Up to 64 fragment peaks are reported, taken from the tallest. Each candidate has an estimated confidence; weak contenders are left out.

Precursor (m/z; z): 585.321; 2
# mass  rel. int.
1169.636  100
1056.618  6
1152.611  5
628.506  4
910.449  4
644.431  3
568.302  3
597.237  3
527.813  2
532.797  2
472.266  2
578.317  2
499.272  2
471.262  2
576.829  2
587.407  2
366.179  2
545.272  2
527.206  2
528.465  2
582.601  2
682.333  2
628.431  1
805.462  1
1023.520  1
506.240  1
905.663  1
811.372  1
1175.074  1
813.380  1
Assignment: DLHC[Carbamidomethyl]AK[hydroxyisobutyryl]VLK
Assignment confidence: weak, 40%
Could also be: none in contention
Fragment annotation: 366.18 is b3+, 471.26 is y7++, 527.81 is y8++, 597.24 is b5+, 644.43 is y5+, 811.37 is b6+, 910.45 is b7+, 1023.52 is b8+

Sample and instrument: Derived from Mus musculus. Conditions of this sample: material: kidney. Proteins were digested with trypsin. MS/MS acquired on timsTOF Pro. Fragments with a clear isotope pattern were recalculated as singly charged ions.